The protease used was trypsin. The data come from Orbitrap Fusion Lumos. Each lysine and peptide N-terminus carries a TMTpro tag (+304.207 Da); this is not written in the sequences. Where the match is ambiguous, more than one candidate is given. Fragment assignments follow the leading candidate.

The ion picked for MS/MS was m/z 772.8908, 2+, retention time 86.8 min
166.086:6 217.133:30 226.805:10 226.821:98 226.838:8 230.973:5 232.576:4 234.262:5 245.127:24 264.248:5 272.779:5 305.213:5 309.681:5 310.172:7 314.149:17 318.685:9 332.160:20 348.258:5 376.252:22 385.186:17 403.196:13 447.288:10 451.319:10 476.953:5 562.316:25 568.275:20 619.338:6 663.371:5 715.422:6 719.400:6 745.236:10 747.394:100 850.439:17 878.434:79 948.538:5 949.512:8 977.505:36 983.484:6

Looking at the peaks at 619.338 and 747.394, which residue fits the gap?
The difference is 128.056, which corresponds to glutamine (Q), residue mass 128.059.

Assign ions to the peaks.
747.394 → b5
878.434 → b6
977.505 → b7
217.133 → internal PF-CO
562.316 → b3
245.127 → internal PF
376.252 → b1
568.275 → y5
332.160 → internal PFS
314.149 → internal PFS-H2O
850.439 → a6
403.196 → internal PFSA
447.288 → b2
949.512 → a7
719.400 → a5
166.086 → y1
619.338 → b4
305.213 → whole tag
348.258 → a1

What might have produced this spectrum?
AADGQMVPFSAF (99%)

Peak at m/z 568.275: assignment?
The identity of the m/z 568.275 peak is y5: the last 5 residues (PFSAF), charge 1+.

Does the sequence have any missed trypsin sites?
None.

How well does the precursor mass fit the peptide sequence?
Compared with the calculated m/z (772.8906), the error amounts to +0.3 ppm.